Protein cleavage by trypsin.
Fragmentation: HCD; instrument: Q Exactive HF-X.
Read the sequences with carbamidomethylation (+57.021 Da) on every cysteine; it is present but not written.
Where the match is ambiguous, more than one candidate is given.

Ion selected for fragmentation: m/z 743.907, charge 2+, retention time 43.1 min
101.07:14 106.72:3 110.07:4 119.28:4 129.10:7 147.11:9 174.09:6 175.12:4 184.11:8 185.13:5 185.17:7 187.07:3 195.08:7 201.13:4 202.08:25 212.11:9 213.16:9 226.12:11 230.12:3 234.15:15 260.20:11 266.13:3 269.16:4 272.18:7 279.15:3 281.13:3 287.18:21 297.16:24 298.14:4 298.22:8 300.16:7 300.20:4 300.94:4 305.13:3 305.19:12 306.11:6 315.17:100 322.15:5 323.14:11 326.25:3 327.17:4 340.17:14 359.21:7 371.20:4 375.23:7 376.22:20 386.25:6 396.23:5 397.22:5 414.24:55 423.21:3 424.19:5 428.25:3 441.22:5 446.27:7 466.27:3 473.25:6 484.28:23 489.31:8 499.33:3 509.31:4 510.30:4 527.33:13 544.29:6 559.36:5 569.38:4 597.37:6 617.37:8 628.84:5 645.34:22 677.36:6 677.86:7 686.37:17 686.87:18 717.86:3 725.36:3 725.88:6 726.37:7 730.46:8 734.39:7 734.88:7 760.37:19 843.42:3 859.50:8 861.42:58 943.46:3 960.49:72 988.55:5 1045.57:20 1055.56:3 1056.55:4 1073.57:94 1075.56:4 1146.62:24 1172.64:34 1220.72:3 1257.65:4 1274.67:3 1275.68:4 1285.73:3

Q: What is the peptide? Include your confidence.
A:
- NSLVIVTDTANSPR (very high, 99%)

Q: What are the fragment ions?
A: 315.17 b3; 1073.57 y10; 960.49 y9; 861.42 y8; 414.24 b4; 1172.64 y11; 202.08 b2; 297.16 b3-H2O; 645.34 y6; 287.18 a3; 760.37 y7; 527.33 b5; 213.16 internal LV; 272.18 y2; 185.17 internal LV-CO; 359.21 y3; 174.09 a2; 473.25 y4; 544.29 y5; 386.25 a4; 397.22 b4-NH3; 509.31 b5-H2O; 300.20 internal SLV; 201.13 internal SL; 510.30 b5-NH3; 175.12 y1; 1056.55 y10-NH3; 943.46 y9-NH3; 1055.56 y10-H2O; 1285.73 y12; 499.33 a5; 326.25 internal LVI